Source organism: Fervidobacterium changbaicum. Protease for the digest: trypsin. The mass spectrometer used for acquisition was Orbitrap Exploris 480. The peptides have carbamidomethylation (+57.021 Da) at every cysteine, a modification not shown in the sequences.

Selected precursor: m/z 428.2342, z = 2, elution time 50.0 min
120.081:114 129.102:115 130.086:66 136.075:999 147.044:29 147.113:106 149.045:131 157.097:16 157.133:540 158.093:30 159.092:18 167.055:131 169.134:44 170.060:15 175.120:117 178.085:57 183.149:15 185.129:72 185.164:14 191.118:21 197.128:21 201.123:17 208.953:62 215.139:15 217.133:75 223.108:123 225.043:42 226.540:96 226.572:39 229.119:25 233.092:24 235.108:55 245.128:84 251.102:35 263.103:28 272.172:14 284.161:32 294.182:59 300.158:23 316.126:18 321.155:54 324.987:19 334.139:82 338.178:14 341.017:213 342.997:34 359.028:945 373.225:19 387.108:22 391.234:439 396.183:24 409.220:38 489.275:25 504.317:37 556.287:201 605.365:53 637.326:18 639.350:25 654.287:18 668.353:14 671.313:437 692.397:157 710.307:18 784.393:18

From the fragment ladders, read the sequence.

Precursor record: m/z 428.2342 | charge 2+ | neutral mass 854.454 Da.

y series (read from the C-terminus; start 19.018, water plus a proton):
y1 147.113: +128.095 = K
y2 294.182: +147.069 = F
y3 391.234: +97.052 = P
y4 504.317: +113.083 = L/I
y5 605.365: +101.048 = T
y6 692.397: +87.032 = S
Subtract the last y ion from the whole peptide (MH+): 163.06 = Y

Peptide match YSTLPFK; calc. mass 854.454 Da. Telling L from I takes more than these masses.

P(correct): 99%
Peak labels: y1 147.113, y2 294.182, y3 391.234, y4 504.317, y5 605.365, y6 692.397, b2 251.102, y1-H2O 129.102, y1-NH3 130.086, y3-H2O 373.225, b2-H2O 233.092, b3-H2O 334.139, a2 223.108, imm(F) 120.081, imm(Y) 136.075